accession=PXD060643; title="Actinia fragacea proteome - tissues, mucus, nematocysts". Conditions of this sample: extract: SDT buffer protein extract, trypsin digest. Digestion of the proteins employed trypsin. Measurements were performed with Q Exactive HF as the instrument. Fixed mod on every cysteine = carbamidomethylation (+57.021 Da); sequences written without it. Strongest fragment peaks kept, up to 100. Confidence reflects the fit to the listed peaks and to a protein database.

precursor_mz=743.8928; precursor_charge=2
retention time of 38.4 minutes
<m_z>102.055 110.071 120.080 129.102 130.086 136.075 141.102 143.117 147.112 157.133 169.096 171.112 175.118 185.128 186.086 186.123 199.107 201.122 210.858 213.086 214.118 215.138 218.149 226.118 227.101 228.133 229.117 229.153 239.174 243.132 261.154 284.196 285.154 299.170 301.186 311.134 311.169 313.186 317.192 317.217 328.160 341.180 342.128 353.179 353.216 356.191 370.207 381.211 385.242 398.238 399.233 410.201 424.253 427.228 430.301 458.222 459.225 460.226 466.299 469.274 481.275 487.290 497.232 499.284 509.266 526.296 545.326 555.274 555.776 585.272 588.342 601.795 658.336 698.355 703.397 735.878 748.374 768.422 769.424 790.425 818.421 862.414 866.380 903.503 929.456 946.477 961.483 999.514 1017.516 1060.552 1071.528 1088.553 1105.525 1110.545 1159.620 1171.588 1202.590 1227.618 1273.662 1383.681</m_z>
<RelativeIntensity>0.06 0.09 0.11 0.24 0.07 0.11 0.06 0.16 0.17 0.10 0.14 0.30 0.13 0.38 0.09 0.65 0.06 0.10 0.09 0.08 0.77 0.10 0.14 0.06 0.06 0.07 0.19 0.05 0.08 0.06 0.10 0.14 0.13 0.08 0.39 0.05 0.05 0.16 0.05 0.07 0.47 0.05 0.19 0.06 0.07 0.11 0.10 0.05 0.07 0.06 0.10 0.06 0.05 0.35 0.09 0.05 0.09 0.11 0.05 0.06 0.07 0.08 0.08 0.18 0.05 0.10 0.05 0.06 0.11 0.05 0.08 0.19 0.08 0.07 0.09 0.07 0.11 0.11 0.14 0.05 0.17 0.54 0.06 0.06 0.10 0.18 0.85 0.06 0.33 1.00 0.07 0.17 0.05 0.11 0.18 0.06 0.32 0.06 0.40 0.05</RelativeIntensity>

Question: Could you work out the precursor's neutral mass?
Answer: 1485.771 Da [(m/z − 1.00728) × 2].

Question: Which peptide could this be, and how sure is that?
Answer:
1. NVNVVVNCTGLAAR, almost certain, 99%

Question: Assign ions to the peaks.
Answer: y1 (175.118) | y3 (317.192) | y6 (588.342) | y7 (748.374) | y8 (862.414) | y9 (961.483) | y10 (1060.552) | y11 (1159.620) | y12 (1273.662) | b2 (214.118) | b3 (328.160) | b4 (427.228) | b5 (526.296) | b3-NH3 (311.134) | b4-NH3 (410.201) | b5-NH3 (509.266) | a2 (186.123) | a4 (399.233) | VNV internal (313.186)

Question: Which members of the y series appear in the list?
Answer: y1, y3, y6, y7, y8, y9, y10, y11 and y12.

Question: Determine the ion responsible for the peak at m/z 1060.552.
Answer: The ion y10 gives the peak at m/z 1060.552; it corresponds to the last 10 residues (VVNCTGLAAR), charge 1+.

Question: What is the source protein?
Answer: D-amino-acid oxidase-like (LOC116308633, A0A6P8JBA3, Actinia tenebrosa), residues 199 to 212.